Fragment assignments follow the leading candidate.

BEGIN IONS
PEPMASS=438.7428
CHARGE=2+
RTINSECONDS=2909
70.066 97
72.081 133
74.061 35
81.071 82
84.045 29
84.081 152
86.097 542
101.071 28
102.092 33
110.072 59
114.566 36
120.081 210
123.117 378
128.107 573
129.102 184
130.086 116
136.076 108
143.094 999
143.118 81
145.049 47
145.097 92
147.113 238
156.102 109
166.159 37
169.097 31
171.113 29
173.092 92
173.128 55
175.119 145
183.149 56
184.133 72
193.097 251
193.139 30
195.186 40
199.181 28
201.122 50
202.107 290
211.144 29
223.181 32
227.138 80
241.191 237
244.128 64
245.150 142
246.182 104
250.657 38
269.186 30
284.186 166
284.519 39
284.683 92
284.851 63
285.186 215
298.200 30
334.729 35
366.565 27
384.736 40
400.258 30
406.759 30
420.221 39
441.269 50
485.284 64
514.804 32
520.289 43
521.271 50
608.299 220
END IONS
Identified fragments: 175.12 [y1], 420.22 [y4], 521.27 [y5], 608.30 [y6], 156.10 [b1], 269.19 [b2], 128.11 [a1], 241.19 [a2], 74.06 [imm T], 86.10 [imm L/I]
Peptide: (+42.01)-LLSTGTSR
Probability correct: 0.65
Measured neutral mass: 875.471 Da

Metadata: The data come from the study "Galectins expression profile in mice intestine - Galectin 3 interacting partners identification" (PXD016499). The sample under study is from Mus musculus. Recorded for this sample: strain: C57BL/6; material: jejunum enterocytes. The peptides result from digestion with trypsin. The peptide ions were fragmented by HCD.